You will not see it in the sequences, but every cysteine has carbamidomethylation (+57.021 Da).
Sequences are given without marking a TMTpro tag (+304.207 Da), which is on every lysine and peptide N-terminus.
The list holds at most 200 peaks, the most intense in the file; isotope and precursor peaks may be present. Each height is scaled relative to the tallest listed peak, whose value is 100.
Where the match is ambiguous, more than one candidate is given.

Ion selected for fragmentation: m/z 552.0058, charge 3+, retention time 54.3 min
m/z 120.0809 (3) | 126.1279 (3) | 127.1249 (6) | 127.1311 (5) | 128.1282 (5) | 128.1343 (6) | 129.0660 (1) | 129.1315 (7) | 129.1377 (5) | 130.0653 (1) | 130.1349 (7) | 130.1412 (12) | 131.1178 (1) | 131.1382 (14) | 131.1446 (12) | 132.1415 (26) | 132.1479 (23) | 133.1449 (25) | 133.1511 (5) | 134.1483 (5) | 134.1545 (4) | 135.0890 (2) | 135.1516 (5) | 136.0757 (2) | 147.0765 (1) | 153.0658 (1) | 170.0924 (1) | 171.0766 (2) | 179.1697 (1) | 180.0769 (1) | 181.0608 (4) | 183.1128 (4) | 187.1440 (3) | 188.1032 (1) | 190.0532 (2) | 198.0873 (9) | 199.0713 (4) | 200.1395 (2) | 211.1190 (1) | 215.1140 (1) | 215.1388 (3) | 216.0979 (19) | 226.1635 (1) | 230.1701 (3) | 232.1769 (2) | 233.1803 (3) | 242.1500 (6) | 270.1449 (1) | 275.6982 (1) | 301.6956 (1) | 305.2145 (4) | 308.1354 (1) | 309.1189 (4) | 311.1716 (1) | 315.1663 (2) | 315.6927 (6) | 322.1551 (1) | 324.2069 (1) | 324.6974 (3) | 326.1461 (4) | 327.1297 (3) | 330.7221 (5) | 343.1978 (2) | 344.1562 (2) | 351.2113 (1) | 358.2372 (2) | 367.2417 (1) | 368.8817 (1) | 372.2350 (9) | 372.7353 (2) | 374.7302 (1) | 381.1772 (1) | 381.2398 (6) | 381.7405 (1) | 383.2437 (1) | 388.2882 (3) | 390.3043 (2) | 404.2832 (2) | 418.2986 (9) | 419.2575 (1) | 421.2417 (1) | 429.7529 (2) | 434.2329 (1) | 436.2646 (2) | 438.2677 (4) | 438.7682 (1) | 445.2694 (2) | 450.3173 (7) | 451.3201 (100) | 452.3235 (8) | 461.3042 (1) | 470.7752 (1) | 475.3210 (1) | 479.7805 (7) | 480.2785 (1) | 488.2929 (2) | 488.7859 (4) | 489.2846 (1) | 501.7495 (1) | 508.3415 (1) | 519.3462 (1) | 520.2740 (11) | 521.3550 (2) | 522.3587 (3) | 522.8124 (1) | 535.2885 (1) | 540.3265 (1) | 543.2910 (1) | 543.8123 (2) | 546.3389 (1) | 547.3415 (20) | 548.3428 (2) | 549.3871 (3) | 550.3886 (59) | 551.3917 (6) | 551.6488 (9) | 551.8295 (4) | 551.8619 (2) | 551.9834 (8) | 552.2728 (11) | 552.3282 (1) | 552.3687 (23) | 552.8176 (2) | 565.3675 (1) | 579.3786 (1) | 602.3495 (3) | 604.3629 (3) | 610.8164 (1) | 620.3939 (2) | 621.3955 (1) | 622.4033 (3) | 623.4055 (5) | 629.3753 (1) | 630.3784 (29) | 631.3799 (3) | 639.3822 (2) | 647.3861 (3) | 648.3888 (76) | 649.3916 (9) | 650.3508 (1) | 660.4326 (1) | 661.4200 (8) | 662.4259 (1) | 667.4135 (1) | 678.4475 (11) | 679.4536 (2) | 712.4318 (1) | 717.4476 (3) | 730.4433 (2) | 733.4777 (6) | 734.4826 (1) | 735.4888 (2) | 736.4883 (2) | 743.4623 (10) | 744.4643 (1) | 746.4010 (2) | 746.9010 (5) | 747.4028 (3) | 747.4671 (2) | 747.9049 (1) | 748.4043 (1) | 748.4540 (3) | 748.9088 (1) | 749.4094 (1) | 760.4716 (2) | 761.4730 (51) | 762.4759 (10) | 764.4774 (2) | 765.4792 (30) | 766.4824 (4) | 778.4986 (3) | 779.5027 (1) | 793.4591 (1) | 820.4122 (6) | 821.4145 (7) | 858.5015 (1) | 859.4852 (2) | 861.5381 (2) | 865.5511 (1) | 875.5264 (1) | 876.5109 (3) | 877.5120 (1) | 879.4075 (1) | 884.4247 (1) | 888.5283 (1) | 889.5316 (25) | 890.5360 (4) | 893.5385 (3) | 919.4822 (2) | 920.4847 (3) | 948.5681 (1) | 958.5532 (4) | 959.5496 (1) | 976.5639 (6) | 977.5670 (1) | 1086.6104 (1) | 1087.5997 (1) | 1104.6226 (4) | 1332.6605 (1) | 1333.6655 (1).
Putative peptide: LETLQSQVK 0.99
Formula: C61[13C]14H130N14[15N]4O22 | Calculated mass: 1652.9958 Da | Precursor error: -0.1 ppm | Bonds covered: 8 of 8 | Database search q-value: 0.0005 | Taxon: Mus musculus | Order taken from the database: none
Peak assignments: 451.32 -> y1; 648.39 -> b3; 550.39 -> y2; 761.47 -> b4; 765.48 -> y4; 630.38 -> b3-H2O; 132.14 -> tag reporter; 133.14 -> tag reporter; 889.53 -> b5; 132.15 -> tag reporter; 547.34 -> b2; 216.10 -> QS internal; 131.14 -> tag reporter; 130.14 -> tag reporter; 131.14 -> tag reporter; 678.45 -> y3; 762.48 -> b4 isotope; 743.46 -> b4-H2O; 649.39 -> b3 isotope; 418.30 -> b1; 198.09 -> QS-H2O internal; 452.32 -> y1 isotope; 661.42 -> y3-NH3; 129.13 -> tag reporter; 130.13 -> tag reporter; 551.39 -> y2 isotope; 242.15 -> LQ internal; 733.48 -> a4; 128.13 -> tag reporter; 976.56 -> b6; 127.12 -> tag reporter; 133.15 -> tag reporter; 127.13 -> tag reporter; 129.14 -> tag reporter; 134.15 -> tag reporter; 135.15 -> tag reporter; 128.13 -> tag reporter; 438.27 -> y5-H2O++; 134.15 -> tag reporter; 326.15 -> QSQ-H2O internal; 890.54 -> b5 isotope; 305.21 -> whole tag; 766.48 -> y4 isotope; 958.55 -> b6-H2O; 1104.62 -> b7; 126.13 -> tag reporter; 876.51 -> y5-NH3; 187.14 -> TL-CO internal; 631.38 -> b3-H2O isotope; 748.45 -> y4-NH3; 215.14 -> TL internal; 893.54 -> y5; 620.39 -> a3; 344.16 -> QSQ internal; 548.34 -> b2 isotope; 861.54 -> a5; 747.47 -> y4-H2O; 679.45 -> y3 isotope; 315.17 -> SQV internal; 390.30 -> a1; 343.20 -> TLQ internal; 875.53 -> y5-H2O; 744.46 -> b4-H2O isotope; 959.55 -> b6-H2O isotope; 660.43 -> y3-H2O; 977.57 -> b6 isotope; 1087.60 -> b7-NH3; 1086.61 -> b7-H2O; 621.40 -> a3 isotope; 188.10 -> QS-CO internal; 383.24 -> y4++; 948.57 -> a6; 374.73 -> y4-NH3++; 662.43 -> y3-NH3 isotope; 438.77 -> y5-H2O++ isotope; 275.70 -> y2++; 226.16 -> y1++; 519.35 -> a2; 877.51 -> y5-NH3 isotope; 734.48 -> a4 isotope

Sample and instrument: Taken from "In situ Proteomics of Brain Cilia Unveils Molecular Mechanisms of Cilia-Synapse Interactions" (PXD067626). organism=Mus musculus. Conditions of this sample: extract: streptavidin-enriched biotinylated proteins; fraction: fraction 8. The digest was prepared with trypsin. The data were collected using HCD fragmentation.